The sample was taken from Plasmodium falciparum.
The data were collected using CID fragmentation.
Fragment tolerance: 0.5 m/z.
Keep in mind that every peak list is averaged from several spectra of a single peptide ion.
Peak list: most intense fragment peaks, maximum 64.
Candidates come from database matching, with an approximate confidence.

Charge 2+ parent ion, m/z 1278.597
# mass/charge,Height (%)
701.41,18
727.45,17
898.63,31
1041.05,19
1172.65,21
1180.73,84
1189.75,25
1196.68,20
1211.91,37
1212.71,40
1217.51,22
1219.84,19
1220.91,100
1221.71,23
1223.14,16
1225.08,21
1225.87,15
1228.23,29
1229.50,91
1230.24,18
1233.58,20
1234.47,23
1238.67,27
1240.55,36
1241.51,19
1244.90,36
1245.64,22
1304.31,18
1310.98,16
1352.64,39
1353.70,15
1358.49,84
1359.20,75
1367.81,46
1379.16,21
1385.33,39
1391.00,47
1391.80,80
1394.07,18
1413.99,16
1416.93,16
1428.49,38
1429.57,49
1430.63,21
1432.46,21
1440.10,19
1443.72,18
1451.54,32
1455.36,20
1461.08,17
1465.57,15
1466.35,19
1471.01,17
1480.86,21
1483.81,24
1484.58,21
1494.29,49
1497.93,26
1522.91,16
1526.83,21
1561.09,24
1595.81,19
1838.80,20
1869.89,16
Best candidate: QEAFLENEDLGNSLGS[+79.9663]AEALLQK
Reliability: 85%
Calculated mass: 2555.1792 Da
Explained intensity: 21%
Order not shown by the fragments: Q1-E8, S13-K23
Peak labels: parent-98^2+ at 1229.50, y13 at 1367.81, y12-98 at 1212.71, y9-98 at 898.63, y15-98 at 1497.93, b10 at 1189.75, b10-17 at 1172.65, y14 at 1480.86, y11 at 1196.68, y17 or b17-17 at 1838.80, y15 at 1595.81, b6-17 or y6 at 701.41, y12 at 1310.98, y18-98 at 1869.89